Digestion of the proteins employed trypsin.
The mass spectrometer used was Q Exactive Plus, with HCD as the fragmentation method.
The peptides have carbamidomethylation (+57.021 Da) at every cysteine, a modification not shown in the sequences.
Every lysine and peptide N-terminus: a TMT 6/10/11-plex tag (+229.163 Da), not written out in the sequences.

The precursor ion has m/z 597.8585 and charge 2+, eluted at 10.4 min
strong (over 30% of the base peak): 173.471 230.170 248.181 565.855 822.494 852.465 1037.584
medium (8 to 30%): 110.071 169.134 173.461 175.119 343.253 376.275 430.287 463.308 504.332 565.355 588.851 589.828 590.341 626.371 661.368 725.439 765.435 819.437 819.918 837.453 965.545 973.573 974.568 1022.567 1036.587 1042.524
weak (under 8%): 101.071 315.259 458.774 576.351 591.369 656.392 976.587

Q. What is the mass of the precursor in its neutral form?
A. 1193.702 Da. Working: subtract the proton mass 1.00728 from the m/z, then multiply by 2.

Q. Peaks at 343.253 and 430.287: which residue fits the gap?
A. The step is 87.034; serine (S) has residue mass 87.032 and matches it.

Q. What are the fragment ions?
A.
y(1) +K	376.28
y(2) +Q	504.33
y(3) +S	591.37
y(5) +SS	765.44
y(6) +S	852.47
b(1) +L	343.25
b(2) +S	430.29
b(6)	819.44
y(4)-NH3	661.37
a(1)	315.26
prec-H2O²⁺	588.85
Q immonium	101.07
whole tag	230.17

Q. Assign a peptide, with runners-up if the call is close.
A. LSSSSQK - very high

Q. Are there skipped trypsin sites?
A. The peptide contains none.

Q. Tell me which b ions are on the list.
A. b1, b2 and b6.

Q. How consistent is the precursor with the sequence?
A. m/z (calc) = 597.8583; error = +0.3 ppm.

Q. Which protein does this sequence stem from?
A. BHLH domain-containing protein (CTHT_0035840, G0S719, Chaetomium thermophilum), residues 54 to 60.